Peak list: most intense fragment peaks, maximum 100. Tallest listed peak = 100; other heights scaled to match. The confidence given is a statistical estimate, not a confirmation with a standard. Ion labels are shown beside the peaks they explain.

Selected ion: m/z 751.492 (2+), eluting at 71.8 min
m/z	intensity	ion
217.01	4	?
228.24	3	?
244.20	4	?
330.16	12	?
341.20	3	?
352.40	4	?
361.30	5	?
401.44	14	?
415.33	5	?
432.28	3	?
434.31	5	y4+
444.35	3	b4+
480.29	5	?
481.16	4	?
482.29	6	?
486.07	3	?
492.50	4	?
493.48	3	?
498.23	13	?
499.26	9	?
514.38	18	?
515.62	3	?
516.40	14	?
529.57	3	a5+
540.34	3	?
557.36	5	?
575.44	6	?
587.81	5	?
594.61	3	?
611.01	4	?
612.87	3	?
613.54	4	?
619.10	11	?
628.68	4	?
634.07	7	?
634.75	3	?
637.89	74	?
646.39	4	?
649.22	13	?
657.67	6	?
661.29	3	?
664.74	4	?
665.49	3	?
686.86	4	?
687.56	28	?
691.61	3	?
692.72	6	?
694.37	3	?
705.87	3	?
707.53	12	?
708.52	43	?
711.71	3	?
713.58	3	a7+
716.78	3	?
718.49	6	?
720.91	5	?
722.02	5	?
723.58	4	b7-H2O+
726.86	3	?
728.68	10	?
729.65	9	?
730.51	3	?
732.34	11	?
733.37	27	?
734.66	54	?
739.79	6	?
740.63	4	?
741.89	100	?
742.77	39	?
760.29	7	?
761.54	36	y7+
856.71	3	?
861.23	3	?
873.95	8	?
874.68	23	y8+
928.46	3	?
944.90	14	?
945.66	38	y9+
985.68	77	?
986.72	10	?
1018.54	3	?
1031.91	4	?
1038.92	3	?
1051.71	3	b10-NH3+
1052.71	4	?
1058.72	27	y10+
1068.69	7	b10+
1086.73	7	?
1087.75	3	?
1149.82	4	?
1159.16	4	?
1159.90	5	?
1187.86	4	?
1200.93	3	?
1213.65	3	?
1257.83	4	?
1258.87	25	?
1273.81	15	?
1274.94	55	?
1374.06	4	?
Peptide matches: {"K[+6.0201]VPLIAIPTELAPK[+6.0201]": "secure, 99%"}
Modifications: a heavy SILAC label on K1 and a heavy SILAC label on K14; Elemental formula: C59[13C]12H124N16O18; Calculated monoisotopic mass: 1500.9682 Da; Explained intensity: 14%; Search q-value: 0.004; Protein: Protein SSD1 (SSD1, P24276); Organism: Saccharomyces cerevisiae; Measured neutral mass: 1500.969 Da

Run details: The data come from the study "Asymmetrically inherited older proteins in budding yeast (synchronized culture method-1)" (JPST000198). Sampled organism(s): Saccharomyces cerevisiae. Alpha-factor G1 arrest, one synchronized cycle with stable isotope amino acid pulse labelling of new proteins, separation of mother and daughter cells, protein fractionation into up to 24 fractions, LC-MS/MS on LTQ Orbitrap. Conditions of this sample: material: daughter cells; treatment: alpha-factor synchronization; time: one cell cycle after G1 release; fraction: fraction 21. Proteolysis: trypsin. The spectra were recorded on LTQ Orbitrap. Fragment tolerance: 0.5 m/z.